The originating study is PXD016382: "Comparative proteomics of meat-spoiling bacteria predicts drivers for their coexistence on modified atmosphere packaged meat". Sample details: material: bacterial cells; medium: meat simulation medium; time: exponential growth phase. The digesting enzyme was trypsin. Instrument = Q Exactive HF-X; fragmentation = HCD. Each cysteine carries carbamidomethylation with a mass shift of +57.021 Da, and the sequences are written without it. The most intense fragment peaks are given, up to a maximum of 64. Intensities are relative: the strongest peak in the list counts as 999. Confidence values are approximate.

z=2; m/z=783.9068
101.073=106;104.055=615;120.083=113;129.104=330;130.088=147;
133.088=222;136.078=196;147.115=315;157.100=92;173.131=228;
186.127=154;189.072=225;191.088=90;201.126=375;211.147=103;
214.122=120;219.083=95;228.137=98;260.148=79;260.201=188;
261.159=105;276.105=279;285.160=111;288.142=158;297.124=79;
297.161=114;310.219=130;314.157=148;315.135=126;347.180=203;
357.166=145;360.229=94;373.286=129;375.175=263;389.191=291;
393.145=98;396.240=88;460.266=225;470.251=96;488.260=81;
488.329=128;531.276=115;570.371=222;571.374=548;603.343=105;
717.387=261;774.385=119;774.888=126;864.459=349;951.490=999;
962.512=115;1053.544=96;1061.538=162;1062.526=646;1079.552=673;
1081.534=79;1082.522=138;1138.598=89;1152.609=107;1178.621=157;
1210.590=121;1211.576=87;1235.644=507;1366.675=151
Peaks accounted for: 147.12 -> y1 +K; 260.20 -> y2 +L; 373.29 -> y3 +L; 603.34 -> y5 +DD; 717.39 -> y6 +N; 864.46 -> y7 +F; 951.49 -> y8 +S; 1079.55 -> y9 +Q; 1178.62 -> y10 +V; 1235.64 -> y11 +G; 1366.68 -> y12 +M; 201.13 -> b2 +LS; 389.19 -> b4 +MG; 488.26 -> b5 +V; 129.10 -> y1-H2O; 130.09 -> y1-NH3; 1061.54 -> y9-H2O; 1062.53 -> y9-NH3; 531.28 -> y9-H2O²⁺; 314.16 -> b3-H2O; 470.25 -> b5-H2O; 173.13 -> a2; 460.27 -> a5; 157.10 -> internal GV; 189.07 -> internal MG; 191.09 -> internal SM-CO; 219.08 -> internal SM; 228.14 -> internal VQ; 276.11 -> internal SMG; 285.16 -> internal GVQ; 288.14 -> internal MGV; 375.18 -> internal SMGV; 101.07 -> Imm-Q; 104.06 -> Imm-M; 120.08 -> Imm-F
Peptide call: LSMGVQSFNDDLLK
Conf.: almost certain
Not ruled out: n/a
Elemental formula: C68H111N17O23S
Share of listed intensity explained: 69%
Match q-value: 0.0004